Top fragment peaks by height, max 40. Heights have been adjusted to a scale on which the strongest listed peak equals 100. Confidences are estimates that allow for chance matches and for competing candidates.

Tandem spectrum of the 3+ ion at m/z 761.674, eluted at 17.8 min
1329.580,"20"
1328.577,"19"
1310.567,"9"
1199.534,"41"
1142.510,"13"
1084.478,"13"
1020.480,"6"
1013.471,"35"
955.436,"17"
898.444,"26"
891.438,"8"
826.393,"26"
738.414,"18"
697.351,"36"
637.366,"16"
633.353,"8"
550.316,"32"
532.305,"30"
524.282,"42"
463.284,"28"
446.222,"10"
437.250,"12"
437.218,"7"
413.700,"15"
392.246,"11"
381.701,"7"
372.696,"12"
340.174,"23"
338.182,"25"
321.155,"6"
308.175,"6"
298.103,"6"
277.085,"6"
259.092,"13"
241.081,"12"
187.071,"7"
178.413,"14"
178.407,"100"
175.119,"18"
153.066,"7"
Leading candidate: [TMTpro]-SASM[Oxidation]EEEGEDC[Carbamidomethyl]TLSVYR, probability 99%
PTMs: a TMTpro tag on the N-terminus, oxidation on M4 and carbamidomethylation on C11 | Molecular formula: C86[13C]7H148N22[15N]2O38S2 | Monoisotopic mass: 2282.0003 Da | Share of listed intensity explained: 73% | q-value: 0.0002 | Precursor neutral mass: 2282.000 Da
Assignments:
mz,ion
175.119,y1
187.071,EG internal
241.081,EE-H2O internal
259.092,EE internal
277.085,M[Oxidation]E internal
321.155,y2-NH3
338.182,y2
392.246,b1
437.250,y3
463.284,b2
524.282,y4
532.305,b3-H2O
550.316,b3
633.353,b4-CH4SO
637.366,y5
697.351,b4
738.414,y6
826.393,b5
891.438,b6-CH4SO
898.444,y7
955.436,b6
1013.471,y8
1020.480,b7-CH4SO
1084.478,b7
1142.510,y9
1199.534,y10
1310.567,y11-H2O
1328.577,y11
1329.580,y11 M+1

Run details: This sample is of Homo sapiens origin. Recorded for this sample: strain: HCT116; material: cell lysate; extract: soluble fraction after 48-58 °C heat gradient; multiplexed treatments: water control, O-acetyl-ADP-ribose, ADP-ribose, nicotinamide, NAD, AMP (1 mM each). Digestion protease: trypsin. Fragmentation by HCD; spectra measured on Orbitrap Fusion Lumos.